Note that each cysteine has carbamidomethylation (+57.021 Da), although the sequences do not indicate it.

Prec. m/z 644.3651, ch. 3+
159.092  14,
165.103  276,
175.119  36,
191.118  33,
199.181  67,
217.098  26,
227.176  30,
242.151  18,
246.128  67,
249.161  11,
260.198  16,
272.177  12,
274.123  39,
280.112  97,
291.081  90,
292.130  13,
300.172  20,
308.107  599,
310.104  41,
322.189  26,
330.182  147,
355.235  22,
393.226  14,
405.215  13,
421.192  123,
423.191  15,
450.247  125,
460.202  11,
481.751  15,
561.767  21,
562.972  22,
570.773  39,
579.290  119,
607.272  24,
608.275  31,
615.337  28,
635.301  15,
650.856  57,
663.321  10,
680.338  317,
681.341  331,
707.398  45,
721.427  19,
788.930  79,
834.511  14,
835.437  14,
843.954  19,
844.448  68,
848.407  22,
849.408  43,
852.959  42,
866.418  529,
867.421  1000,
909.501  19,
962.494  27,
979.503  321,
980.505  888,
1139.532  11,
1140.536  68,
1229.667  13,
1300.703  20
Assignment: ILQYIASGNHLFSQVLK
Chance of being right: 0.90
Mods: none; Elemental formula: C90H143N23O24; Monoisotopic mass: 1930.0676 Da; Error: +3.0 ppm; Matched intensity: 9%; Bonds covered: 9 of 16; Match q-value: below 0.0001; Taxon: Cricetulus griseus; Stretches of unproven order: S7-H10, F12-V15, L16-K17
Peak identities: 199.181 a2 | 227.176 b2 | 260.198 y2 | 355.235 b3 | 615.337 y11++ | 650.856 y12++ | 707.398 y13++ | 721.427 y6 | 788.930 y14++ | 834.511 y7 | 843.954 y15-H2O++ | 844.448 y15-NH3++ | 852.959 y15++ | 909.501 y16++ | 1229.667 y11 | 1300.703 y12
Looks chimeric with: FCIWTEGAFR [z=2] - 175.119 y1 | 308.107 b2 | 322.189 y2 | 393.226 y3 | 421.192 b3 | 450.247 y4 | 579.290 y5 | 607.272 b4 | 680.338 y6 | 866.418 y7 | 979.503 y8 | 1139.532 y9

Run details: Sample from Cricetulus griseus. Recorded for this sample: strain: CHO-K1GS (non-antibody producing); material: cell pellet; medium: CD FortiCHO with 4 mM L-glutamine; treatment: cycloheximide before harvest; dose: 100 µg/ml for 5 min; time: 96 h (exponential phase). The protease here was trypsin. Measured on Orbitrap Eclipse (HCD).